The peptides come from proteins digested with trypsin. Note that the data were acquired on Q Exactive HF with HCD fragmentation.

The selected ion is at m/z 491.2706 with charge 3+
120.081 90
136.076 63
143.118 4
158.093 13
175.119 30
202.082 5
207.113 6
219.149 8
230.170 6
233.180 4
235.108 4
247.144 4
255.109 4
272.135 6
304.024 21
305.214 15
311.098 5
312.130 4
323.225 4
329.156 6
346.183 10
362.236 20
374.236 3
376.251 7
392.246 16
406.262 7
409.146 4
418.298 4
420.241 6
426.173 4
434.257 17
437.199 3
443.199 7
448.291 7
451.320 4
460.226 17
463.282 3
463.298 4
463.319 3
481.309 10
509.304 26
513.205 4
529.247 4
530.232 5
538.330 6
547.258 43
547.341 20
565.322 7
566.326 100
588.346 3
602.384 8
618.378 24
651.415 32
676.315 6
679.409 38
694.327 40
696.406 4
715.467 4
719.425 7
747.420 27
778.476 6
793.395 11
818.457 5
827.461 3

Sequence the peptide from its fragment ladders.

The precursor, m/z 491.2706 with charge state 3+, has neutral mass 1470.790 Da.

Reading the y ions from the C-terminus, with water plus a proton (19.018) as the start:
y1 175.119: +156.101 = R
y3 346.183: +171.064 = a gap (could be G + N, in either order)
y4 460.226: +114.043 = N
y5 547.258: +87.032 = S
y6 694.327: +147.069 = F
y7 793.395: +99.068 = V
How far from the last y ion to MH+? 678.40 = a stretch of undetermined residues

Beginning at a proton (1.007), read the b ions from the N-terminus:
b1 362.236: +361.229 = G with the terminal +304.21
b2 509.304: +147.068 = F
b3 566.326: +57.022 = G
b4 679.409: +113.083 = L/I
b5 778.476: +99.067 = V

From these steps alone: [TMTpro]-GFGLVFSN(171.064 Da)R. Read L as L or I.

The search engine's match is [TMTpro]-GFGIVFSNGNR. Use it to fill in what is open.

GN weighs 171.064, for the gap of 171.064.
The peptide's calculated mass is 1470.790 Da.

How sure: near certain, 99%
Fragment matches: 175.119 -> y1, 346.183 -> y3, 460.226 -> y4, 547.258 -> y5, 694.327 -> y6, 793.395 -> y7, 362.236 -> b1, 509.304 -> b2, 566.326 -> b3, 679.409 -> b4, 778.476 -> b5, 158.093 -> y1-NH3, 272.135 -> y2-NH3, 329.156 -> y3-NH3, 443.199 -> y4-NH3, 529.247 -> y5-H2O, 530.232 -> y5-NH3, 676.315 -> y6-H2O, 481.309 -> a2, 538.330 -> a3, 651.415 -> a4, 202.082 -> internal SN, 207.113 -> internal FS-CO, 219.149 -> internal VF-CO, 235.108 -> internal FS, 247.144 -> internal VF, 120.081 -> imm(F), 305.214 -> whole tag